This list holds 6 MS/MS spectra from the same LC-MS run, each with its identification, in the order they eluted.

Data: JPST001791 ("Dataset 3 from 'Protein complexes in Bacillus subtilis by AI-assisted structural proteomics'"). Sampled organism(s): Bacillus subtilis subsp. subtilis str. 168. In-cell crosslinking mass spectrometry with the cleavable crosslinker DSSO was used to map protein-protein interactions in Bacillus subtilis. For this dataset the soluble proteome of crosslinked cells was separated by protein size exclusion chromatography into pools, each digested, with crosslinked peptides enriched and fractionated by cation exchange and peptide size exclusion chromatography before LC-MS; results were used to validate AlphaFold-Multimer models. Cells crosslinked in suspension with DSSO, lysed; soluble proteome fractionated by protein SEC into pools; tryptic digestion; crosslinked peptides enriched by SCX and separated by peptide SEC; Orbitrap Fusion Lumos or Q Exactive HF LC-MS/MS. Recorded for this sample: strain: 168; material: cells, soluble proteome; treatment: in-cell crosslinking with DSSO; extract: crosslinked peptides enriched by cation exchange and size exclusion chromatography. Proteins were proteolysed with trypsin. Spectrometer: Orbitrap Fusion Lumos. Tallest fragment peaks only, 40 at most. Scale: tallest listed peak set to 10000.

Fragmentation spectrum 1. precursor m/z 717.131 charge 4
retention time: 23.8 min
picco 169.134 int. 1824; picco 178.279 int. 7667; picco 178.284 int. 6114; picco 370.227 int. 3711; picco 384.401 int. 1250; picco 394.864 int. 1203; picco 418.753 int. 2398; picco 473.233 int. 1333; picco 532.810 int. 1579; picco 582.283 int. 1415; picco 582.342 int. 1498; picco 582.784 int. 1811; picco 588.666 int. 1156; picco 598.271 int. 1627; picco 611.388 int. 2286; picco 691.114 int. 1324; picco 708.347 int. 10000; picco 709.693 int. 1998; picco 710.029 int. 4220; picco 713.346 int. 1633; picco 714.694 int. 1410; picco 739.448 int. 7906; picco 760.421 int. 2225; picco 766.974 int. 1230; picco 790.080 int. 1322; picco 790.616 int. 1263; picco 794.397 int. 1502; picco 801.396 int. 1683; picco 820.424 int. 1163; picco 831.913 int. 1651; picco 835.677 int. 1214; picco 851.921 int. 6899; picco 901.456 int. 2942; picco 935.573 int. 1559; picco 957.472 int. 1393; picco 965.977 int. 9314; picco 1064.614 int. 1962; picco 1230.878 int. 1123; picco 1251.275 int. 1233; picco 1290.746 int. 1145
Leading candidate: VREIIQPVEVTSVPHSHQHVEGM[+15.9949]IK (fairly high)
Calculated mass: 2864.4967 Da; Order taken from the database: V1-I4, S12-V13, P14-K25
Peak labels:
y12++: 708.347
y14++: 801.396
y15++: 851.921
y16++: 901.456
y17++: 965.977
y19+++: 709.693
y21+++: 790.080
b5: 611.388
b6: 739.448
b6++: 370.227
b7++: 418.753
b8: 935.573
b9: 1064.614
b9++: 532.810
b10++: 582.342
y10-H2O++: 582.283
y10-H2O++ 13C: 582.784
y19+++ 13C: 710.029

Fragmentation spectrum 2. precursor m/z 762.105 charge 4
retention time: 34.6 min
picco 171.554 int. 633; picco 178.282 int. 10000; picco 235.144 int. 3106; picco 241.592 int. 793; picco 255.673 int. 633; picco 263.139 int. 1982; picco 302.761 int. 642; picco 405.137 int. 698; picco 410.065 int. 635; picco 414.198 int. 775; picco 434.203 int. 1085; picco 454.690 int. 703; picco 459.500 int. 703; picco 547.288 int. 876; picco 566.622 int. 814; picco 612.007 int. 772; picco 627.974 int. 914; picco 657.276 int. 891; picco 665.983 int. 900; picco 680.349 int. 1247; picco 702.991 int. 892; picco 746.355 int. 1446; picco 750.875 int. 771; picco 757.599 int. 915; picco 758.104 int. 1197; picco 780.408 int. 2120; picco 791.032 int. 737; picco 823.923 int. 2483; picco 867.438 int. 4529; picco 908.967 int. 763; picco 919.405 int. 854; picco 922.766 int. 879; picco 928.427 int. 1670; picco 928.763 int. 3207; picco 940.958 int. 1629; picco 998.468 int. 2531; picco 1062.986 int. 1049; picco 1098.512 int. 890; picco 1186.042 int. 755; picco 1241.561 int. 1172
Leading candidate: YVNGLESSAEDM[+15.9949]SSSLFDAHVKKEEEK (fairly high)
Calculated mass: 3044.3921 Da; Order taken from the database: Y1-V2, N3-G4, E6-S8, S15-L16, F17-K27
Peak labels:
y11++: 680.349
y13++: 780.408
y14++: 823.923
y15++: 867.438
y16++: 940.958
y17++: 998.468
y17+++: 665.983
y18++: 1062.986
y19++: 1098.512
y25+++: 928.427
b2: 263.139
b4: 434.203
b5: 547.288
y22-NH3++: 1241.561
a2: 235.144
p-H2O++++: 757.599
NGLE internal: 414.198
y25+++ 13C: 928.763

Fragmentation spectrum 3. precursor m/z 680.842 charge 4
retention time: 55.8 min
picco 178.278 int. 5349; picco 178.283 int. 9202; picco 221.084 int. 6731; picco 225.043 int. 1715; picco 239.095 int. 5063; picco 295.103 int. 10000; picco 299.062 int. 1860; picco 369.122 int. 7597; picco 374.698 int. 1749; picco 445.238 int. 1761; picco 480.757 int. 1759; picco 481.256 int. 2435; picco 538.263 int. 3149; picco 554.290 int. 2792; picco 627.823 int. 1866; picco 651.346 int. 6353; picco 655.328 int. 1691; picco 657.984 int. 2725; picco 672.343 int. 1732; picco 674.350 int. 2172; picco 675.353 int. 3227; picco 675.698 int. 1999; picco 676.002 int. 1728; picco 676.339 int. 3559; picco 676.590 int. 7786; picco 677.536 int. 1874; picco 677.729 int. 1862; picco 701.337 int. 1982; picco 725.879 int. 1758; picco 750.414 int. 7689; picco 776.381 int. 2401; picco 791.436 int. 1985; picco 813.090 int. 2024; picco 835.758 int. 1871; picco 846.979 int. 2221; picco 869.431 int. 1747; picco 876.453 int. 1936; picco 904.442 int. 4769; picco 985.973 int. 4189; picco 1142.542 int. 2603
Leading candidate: IHHQPYLAFIETQDNYVINNYK (high)
Calculated mass: 2719.3395 Da; Order taken from the database: I1-Y6, I10-E11, D14-N15, N19-K22
Peak labels:
y4: 538.263
y5: 651.346
y6: 750.414
y9: 1142.542
b6: 776.381
b7++: 445.238
b8++: 480.757
b9++: 554.290
b11++: 675.353
b12++: 725.879
b15++: 904.442
b16++: 985.973
p-H2O++++: 676.339
p-NH3++++: 676.590

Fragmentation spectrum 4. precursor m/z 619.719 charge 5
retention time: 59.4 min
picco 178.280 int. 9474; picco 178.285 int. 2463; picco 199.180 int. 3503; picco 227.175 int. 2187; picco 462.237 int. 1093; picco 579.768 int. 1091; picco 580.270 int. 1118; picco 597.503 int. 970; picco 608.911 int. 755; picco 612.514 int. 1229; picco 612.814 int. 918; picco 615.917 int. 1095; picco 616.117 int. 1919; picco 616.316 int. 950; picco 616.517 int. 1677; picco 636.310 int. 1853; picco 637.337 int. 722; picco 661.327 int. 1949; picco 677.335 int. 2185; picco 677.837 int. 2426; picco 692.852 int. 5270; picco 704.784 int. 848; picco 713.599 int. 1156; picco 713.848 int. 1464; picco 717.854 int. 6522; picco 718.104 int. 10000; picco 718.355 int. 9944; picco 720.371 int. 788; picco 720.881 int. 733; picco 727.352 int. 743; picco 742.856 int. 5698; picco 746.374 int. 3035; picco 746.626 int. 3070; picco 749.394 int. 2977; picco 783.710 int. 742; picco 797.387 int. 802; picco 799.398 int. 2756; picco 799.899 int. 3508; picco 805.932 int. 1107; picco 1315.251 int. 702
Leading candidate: LLLDIHGQHDNQLLMEDENHLQLLDK (fairly high)
Calculated mass: 3093.5553 Da; Order taken from the database: L3-H6, G7-Q12, D17-K26
Peak labels:
y10++: 612.814
y11++: 677.335
y12++: 742.856
y13++: 799.398
y20+++: 797.387
b2: 227.175
b12++: 692.852
b12+++: 462.237
b13++: 749.394
b14++: 805.932
a2: 199.180
p-H2O^5: 616.117
p-NH3^5: 616.316
p-NH3^5 13C: 616.517
y11++ 13C: 677.837
y13++ 13C: 799.899

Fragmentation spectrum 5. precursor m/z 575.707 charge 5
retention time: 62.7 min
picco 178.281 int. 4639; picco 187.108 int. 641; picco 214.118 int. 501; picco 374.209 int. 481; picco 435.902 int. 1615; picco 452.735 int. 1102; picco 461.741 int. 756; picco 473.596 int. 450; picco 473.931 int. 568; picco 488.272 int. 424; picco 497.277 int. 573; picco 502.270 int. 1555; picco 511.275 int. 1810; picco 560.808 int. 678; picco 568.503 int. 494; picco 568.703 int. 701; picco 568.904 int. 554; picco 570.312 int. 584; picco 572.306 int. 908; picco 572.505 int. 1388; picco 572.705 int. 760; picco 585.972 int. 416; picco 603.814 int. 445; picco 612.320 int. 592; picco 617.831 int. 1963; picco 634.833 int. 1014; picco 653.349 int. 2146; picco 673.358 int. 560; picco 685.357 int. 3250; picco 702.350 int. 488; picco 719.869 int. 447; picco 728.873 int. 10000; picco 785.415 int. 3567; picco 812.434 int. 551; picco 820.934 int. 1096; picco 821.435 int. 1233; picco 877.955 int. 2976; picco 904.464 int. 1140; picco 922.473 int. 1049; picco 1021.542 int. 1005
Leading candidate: VSGGLHGVGASVVNALSTELDVTVHRDGK (fairly high)
Calculated mass: 2873.4995 Da; Order taken from the database: V1-S2, G3-S11, L20-V22, T23-V24, H25-K29
Peak labels:
y5: 612.320
y7: 812.434
y10++: 570.312
y11++: 634.833
y12++: 685.357
y13++: 728.873
y14++: 785.415
y15++: 820.934
y16++: 877.955
b2: 187.108
b11: 922.473
b11++: 461.741
b12: 1021.542
b12++: 511.275
b13++: 560.808
b14++: 617.831
b15++: 653.349
y13-H2O++: 719.869
b11-H2O: 904.464
b11-H2O++: 452.735
b12-H2O++: 502.270
p-NH3^5: 572.306
VN internal: 214.118
p-NH3^5 13C: 572.505
p-NH3^5 13C2: 572.705
y15++ 13C: 821.435

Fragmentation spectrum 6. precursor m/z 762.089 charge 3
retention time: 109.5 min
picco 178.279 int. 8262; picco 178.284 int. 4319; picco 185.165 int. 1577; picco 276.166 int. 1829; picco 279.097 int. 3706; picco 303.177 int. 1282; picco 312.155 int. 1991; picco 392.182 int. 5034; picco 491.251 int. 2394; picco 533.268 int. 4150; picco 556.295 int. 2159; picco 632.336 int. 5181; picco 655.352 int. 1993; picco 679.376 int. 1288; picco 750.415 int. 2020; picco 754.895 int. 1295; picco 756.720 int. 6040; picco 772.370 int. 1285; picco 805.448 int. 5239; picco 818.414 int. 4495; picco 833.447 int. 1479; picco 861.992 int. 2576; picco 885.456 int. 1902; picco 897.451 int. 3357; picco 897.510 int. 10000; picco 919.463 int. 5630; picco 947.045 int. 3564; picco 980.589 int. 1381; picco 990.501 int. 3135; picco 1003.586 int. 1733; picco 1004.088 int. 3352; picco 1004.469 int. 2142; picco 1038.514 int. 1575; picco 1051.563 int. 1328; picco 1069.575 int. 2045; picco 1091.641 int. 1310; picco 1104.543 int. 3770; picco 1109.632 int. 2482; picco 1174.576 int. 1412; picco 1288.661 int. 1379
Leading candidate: YDLVALSNSVLELLVSGIHNK (fairly high)
Calculated mass: 2283.2474 Da; Order taken from the database: Y1-D2, S7-L11, L13-V15, S16-N20
Peak labels:
y6: 655.352
y9: 980.589
y10: 1109.632
y15++: 805.448
y16++: 861.992
y17++: 897.510
y18++: 947.045
y19++: 1003.586
b2: 279.097
b3: 392.182
b4: 491.251
b20++: 1069.575
y19++ 13C: 1004.088